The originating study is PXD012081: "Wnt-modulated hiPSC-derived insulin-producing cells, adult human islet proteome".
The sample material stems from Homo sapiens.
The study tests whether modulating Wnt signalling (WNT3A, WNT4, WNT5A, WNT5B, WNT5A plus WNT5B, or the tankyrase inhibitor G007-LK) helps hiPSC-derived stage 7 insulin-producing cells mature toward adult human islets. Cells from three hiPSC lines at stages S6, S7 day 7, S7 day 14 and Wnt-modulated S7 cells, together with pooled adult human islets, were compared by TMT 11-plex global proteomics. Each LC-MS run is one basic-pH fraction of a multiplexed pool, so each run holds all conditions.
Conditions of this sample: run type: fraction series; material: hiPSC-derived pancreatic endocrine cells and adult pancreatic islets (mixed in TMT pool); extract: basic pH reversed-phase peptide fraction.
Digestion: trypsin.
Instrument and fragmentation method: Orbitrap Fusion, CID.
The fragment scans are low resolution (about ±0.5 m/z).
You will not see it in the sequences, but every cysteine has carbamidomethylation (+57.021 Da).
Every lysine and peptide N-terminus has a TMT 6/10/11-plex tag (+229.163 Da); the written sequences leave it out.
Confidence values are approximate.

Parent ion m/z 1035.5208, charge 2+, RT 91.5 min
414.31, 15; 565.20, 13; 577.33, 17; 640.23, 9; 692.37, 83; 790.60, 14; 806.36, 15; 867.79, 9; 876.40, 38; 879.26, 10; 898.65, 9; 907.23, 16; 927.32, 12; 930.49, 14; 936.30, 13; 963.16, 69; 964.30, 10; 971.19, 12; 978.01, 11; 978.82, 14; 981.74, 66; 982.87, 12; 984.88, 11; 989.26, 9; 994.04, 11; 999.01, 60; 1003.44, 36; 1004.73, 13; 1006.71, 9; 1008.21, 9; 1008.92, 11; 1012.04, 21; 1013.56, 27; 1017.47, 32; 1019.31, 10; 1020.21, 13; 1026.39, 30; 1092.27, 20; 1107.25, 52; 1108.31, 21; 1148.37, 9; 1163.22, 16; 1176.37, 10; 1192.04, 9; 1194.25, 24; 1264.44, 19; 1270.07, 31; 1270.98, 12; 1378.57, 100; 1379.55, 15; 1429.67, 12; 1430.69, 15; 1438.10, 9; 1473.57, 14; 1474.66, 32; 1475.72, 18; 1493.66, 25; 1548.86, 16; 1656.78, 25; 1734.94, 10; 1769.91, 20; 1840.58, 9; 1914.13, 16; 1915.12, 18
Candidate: ALYDNTAESPQELSFR (confidence 99%)
PTMs: only the fixed ones
Elemental formula: C88[13C]4H141N22[15N]O31
Monoisotopic mass: 2069.0268 Da
Explained intensity: 45%
Protein: Embryonal Fyn-associated substrate (EFS, O43281)
Observed mass: 2069.027 Da
Peak assignments: 414.31 b2; 577.33 b3; 692.37 b4; 806.36 b5; 876.40 y7; 907.23 b6; 963.16 y8; 964.30 y8 13C; 1026.39 parent-H2O++; 1092.27 y9; 1107.25 b8; 1108.31 b8 13C; 1176.37 b9-H2O; 1264.44 y11; 1378.57 y12; 1379.55 y12 13C; 1493.66 y13; 1548.86 b12; 1656.78 y14; 1769.91 y15